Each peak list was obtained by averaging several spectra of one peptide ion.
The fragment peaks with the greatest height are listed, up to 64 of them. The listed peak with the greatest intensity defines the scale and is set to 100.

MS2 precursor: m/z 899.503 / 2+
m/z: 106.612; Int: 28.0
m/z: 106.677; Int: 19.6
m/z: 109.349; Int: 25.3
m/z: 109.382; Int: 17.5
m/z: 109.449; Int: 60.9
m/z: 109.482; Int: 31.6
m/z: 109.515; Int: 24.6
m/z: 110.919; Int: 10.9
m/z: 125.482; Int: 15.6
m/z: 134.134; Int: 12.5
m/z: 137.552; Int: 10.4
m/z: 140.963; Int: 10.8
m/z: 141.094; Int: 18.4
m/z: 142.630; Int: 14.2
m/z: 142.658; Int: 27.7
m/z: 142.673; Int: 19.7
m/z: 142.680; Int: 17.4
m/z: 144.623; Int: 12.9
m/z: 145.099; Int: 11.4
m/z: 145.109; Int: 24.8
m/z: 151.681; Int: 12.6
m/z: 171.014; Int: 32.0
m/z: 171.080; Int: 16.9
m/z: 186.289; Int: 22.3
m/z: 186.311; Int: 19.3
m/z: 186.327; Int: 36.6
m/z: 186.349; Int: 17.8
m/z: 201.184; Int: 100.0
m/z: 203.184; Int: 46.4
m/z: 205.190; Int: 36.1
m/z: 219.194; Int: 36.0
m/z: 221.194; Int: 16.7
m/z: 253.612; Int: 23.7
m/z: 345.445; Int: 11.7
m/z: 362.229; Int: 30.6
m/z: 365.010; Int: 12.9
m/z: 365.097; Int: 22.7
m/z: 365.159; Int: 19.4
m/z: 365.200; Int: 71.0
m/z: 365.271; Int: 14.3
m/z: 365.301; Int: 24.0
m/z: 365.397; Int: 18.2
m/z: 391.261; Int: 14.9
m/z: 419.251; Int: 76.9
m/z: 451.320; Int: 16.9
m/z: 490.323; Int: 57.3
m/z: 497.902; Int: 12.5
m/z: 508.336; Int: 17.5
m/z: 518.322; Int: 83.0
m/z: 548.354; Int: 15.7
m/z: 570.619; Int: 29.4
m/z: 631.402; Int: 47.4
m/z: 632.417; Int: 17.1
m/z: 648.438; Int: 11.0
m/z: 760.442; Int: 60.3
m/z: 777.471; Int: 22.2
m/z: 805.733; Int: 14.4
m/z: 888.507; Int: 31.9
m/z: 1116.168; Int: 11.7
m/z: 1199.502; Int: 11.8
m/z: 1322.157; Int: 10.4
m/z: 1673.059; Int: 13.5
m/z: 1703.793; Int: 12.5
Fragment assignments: 362.229 -> b1, 391.261 -> a2, 419.251 -> b2, 451.320 -> y1, 490.323 -> a3, 508.336 -> y2, 518.322 -> b3, 631.402 -> b4, 760.442 -> b5, 888.507 -> b6
Putative IDs:
1) [+304.2054]-GGVLEQIC[+57.0215]EGK[+304.2054] | near certain, 99%
Modifications: an iTRAQ 8-plex tag on the N-terminus, carbamidomethylation on C8 and an iTRAQ 8-plex tag on K11 | Protein: Glyoxylate/succinic semialdehyde reductase 1 (GLYR1, Q9LSV0) | Protein's organism: Arabidopsis thaliana | Stretches of unproven order: I7-E9

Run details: Species: Arabidopsis thaliana. Fragmented by HCD.